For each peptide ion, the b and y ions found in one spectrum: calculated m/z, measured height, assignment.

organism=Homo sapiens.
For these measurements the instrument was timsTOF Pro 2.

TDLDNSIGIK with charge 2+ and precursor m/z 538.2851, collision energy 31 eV
[517.334]=41 y5
[559.236]=39 b5
[631.377]=36 y6
[646.268]=26 b6
[746.404]=100 y7
[859.488]=57 y8
[974.515]=34 y9

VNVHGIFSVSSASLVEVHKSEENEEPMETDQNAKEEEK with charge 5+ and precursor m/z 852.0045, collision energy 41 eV
[450.246]=94 b4
[520.780]=20 b10 2+
[620.352]=65 b6
[660.799]=73 y11 2+
[774.846]=64 y13 2+
[847.416]=46 y7
[854.452]=100 b8
[953.520]=24 b9
[996.039]=46 b19 2+
[1191.549]=33 y10
[1354.662]=27 b25 2+

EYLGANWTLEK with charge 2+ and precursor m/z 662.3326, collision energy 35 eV
[293.113]=56 b2
[389.239]=48 y3
[490.287]=79 y4
[676.366]=81 y5
[790.409]=14 y6
[861.446]=60 y7
[918.468]=88 y8
[1031.552]=100 y9
[1194.615]=48 y10

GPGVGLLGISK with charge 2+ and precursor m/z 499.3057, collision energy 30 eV
[234.145]=48 y2
[404.250]=36 y4
[481.277]=21 b6
[517.334]=60 y5
[630.419]=35 y6
[651.382]=49 b8
[687.440]=100 y7
[764.466]=55 b9
[786.508]=57 y8
[843.530]=49 y9
[851.499]=31 b10

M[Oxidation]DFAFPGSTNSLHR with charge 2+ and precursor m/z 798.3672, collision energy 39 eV
[263.070]=99 b2
[410.138]=52 b3
[481.175]=84 b4
[628.244]=99 b5
[725.296]=72 b6
[968.491]=97 y9
[1115.559]=100 y10
[1186.596]=43 y11
[1333.665]=62 y12

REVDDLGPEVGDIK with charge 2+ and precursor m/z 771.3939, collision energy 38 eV
[432.245]=59 y4
[500.246]=74 b4
[531.314]=76 y5
[615.273]=100 b5
[728.357]=26 b6
[785.379]=65 b7
[814.430]=46 y8
[882.432]=61 b8
[927.515]=51 y9
[1011.474]=32 b9
[1042.542]=69 y10
[1110.543]=47 b10
[1256.637]=36 y12
[1282.591]=48 b12
[1395.675]=15 b13

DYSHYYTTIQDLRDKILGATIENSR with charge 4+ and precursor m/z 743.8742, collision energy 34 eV
[366.130]=99 b3
[376.194]=61 y3
[480.759]=98 y9 2+
[505.237]=70 y4
[618.321]=91 y5
[666.252]=51 b5
[694.294]=43 b11 2+
[719.368]=98 y6
[790.405]=80 y7
[829.315]=54 b6
[847.427]=67 y8
[850.968]=91 y15 2+
[930.363]=30 b7
[950.447]=100 b15 2+
[1006.989]=60 b16 2+
[1031.411]=50 b8
[1127.561]=75 b19 2+

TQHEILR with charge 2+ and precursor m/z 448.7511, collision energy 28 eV
[230.114]=20 b2
[288.203]=38 y2
[367.172]=18 b3
[401.287]=18 y3
[496.215]=34 b4
[530.330]=62 y4
[609.299]=27 b5
[667.389]=100 y5
[795.447]=16 y6

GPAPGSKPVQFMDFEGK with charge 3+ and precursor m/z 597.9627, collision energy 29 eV
[595.272]=38 y5
[663.332]=45 y11 2+
[726.313]=100 y6
[735.358]=66 y13 2+
[783.885]=58 y14 2+
[819.403]=48 y15 2+
[873.381]=56 y7
[1001.440]=39 y8
[1100.508]=56 y9
[1197.561]=57 y10
[1325.656]=40 y11

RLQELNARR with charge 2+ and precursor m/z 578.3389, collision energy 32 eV
[527.294]=45 b4
[629.384]=66 y5
[640.378]=34 b5
[754.421]=38 b6
[758.427]=100 y6
[886.485]=57 y7
[981.559]=38 b8
[999.569]=54 y8

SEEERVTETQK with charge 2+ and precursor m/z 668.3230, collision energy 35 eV
[275.171]=25 y2
[606.309]=100 y5
[631.268]=51 b5
[831.384]=38 b7
[861.479]=46 y7
[960.427]=46 b8
[1061.475]=19 b9
[1189.533]=24 b10